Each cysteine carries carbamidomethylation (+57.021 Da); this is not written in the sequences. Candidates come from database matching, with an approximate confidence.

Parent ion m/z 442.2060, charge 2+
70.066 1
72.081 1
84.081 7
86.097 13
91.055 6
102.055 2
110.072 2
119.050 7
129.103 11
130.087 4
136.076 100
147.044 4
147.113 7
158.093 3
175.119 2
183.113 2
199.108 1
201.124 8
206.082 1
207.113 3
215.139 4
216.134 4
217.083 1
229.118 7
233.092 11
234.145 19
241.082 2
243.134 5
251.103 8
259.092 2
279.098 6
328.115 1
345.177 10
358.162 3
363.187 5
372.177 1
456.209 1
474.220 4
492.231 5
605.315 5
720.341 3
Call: YDLEESK (prob. 0.99)
Theoretical neutral mass: 882.3971 Da; Matched intensity: 84%; Bonds covered: 6 of 6; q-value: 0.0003; From protein: DNA-directed RNA polymerase subunit beta (rpoB, Q932F8); Organism: Staphylococcus aureus; Residues the ladder does not order: none
Labelled peaks: 84.081: imm(K-NH3) | 86.097: imm(L/I) | 102.055: imm(E) | 129.103: y1-H2O | 130.087: y1-NH3 | 136.076: imm(Y) | 147.113: y1 | 201.124: int DL-CO | 215.139: int LE-CO | 216.134: y2-H2O | 217.083: int ES | 229.118: int DL | 234.145: y2 | 241.082: int EE-H2O | 243.134: int LE | 251.103: a2 | 259.092: int EE | 279.098: b2 | 345.177: y3-H2O | 358.162: int DLE | 363.187: y3 | 372.177: int LEE | 474.220: y4-H2O | 492.231: y4 | 605.315: y5 | 720.341: y6

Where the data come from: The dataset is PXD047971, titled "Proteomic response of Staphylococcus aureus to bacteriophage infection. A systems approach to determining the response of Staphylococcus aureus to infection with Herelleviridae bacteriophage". The sample derives from Staphylococcus aureus. Cells were lysed with lysostaphin and deoxycholate, reduced with TCEP, alkylated with chloroacetamide, precipitated with chloroform-methanol, digested with trypsin and desalted on C18. Analysis was by nanoLC reversed-phase C18 on a Q Exactive HF-X with nano-ESI. Recorded for this sample: strain: SA191REV (sequence type 239); material: cells; medium: LB. The protease here was trypsin.